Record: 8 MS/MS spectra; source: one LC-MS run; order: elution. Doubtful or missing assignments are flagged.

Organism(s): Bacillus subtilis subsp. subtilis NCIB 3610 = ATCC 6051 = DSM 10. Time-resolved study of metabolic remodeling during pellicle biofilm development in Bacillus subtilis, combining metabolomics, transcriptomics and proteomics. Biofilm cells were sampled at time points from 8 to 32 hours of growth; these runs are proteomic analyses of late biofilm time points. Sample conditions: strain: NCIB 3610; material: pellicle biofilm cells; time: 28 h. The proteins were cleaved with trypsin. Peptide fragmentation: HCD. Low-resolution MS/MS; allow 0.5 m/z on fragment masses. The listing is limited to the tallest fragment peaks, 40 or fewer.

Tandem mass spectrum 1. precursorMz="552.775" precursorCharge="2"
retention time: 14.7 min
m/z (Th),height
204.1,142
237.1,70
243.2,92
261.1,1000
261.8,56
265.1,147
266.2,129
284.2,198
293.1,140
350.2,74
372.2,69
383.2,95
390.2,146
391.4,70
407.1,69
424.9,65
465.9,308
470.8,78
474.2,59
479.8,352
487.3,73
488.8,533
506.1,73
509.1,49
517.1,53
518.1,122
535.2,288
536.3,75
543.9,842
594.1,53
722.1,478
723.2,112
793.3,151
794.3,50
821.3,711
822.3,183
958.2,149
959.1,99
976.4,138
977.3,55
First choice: AYRDSEVHK - high
Fragment assignments:
- y(2), 284.2
- y(3), 383.2
- b(8)²⁺, 479.8
- b(4), 506.1
- y(8)²⁺, 517.1
- parent-H2O²⁺, 543.9
- b(6), 722.1
- b(6) M+1, 723.2
- a(7), 793.3
- b(7), 821.3
- b(7) M+1, 822.3
- b(8), 958.2
- b(8) M+1, 959.1

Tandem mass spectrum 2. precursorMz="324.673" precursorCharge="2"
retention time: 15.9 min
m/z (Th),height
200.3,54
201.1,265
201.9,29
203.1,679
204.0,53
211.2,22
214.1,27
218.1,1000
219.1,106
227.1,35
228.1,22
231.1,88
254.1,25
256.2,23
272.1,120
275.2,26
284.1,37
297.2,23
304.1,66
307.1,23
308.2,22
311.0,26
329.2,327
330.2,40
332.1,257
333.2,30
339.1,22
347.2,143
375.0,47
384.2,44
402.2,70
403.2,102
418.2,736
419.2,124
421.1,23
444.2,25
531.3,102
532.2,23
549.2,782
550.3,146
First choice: unknown

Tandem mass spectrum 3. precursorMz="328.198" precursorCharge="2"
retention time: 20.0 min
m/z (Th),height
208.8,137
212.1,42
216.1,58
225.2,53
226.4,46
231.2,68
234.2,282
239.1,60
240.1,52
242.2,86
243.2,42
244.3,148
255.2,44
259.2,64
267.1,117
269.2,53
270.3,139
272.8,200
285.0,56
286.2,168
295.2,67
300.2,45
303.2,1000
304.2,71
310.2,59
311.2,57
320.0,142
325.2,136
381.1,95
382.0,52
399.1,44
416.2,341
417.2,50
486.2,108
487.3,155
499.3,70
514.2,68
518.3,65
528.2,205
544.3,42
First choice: unidentified

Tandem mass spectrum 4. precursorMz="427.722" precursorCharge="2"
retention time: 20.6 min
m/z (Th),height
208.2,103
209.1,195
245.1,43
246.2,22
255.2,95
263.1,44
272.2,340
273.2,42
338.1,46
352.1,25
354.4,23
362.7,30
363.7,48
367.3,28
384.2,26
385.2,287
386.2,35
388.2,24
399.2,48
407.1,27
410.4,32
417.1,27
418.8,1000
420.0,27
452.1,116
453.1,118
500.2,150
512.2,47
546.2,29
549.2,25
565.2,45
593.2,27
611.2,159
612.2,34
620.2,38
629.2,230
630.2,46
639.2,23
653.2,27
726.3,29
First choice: QPEDLPR - high
Fragment assignments:
- b(2)-H2O, 208.2
- b(2)-NH3, 209.1
- y(2)-NH3, 255.2
- y(2), 272.2
- b(3)-NH3, 338.1
- y(3)-H2O, 367.3
- y(3), 385.2
- y(3) M+1, 386.2
- parent-H2O²⁺, 418.8
- b(4)-H2O, 452.1
- b(4)-NH3, 453.1
- y(4), 500.2
- b(5)-H2O, 565.2
- y(5)-H2O, 611.2
- y(5), 629.2
- y(5) M+1, 630.2
- y(6), 726.3

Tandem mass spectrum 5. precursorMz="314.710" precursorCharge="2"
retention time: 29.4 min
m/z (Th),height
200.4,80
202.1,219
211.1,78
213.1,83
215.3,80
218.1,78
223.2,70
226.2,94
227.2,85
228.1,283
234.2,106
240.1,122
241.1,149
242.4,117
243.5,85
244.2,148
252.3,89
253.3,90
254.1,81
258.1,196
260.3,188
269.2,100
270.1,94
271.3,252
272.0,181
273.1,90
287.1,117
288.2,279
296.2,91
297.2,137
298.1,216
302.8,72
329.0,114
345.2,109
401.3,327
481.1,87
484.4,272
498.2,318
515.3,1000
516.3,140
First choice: unknown

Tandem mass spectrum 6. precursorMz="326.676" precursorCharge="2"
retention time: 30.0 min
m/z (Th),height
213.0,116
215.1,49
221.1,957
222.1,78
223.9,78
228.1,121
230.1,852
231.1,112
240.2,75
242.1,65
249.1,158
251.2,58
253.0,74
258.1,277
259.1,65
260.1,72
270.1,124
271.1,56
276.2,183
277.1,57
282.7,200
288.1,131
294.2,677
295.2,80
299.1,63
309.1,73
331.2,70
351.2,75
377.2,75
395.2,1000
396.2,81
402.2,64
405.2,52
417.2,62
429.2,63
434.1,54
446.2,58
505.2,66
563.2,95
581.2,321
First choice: no reliable match

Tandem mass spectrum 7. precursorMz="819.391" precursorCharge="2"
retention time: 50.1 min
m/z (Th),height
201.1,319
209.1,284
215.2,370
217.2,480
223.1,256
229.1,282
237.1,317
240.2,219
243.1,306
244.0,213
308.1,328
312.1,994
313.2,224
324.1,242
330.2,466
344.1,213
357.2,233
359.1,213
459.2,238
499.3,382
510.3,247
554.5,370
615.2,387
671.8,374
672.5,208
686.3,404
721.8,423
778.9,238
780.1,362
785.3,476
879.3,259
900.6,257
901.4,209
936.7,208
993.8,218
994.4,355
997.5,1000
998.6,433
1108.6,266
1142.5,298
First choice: not identified

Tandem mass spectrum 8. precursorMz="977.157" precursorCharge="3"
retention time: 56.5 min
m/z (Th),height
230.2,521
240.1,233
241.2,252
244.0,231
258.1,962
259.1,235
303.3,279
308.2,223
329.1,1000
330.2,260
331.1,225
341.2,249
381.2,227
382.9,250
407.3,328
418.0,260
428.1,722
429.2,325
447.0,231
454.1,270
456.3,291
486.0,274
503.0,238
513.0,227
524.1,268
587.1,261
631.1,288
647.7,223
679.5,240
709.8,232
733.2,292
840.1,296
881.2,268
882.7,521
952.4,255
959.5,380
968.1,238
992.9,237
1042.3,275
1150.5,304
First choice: none found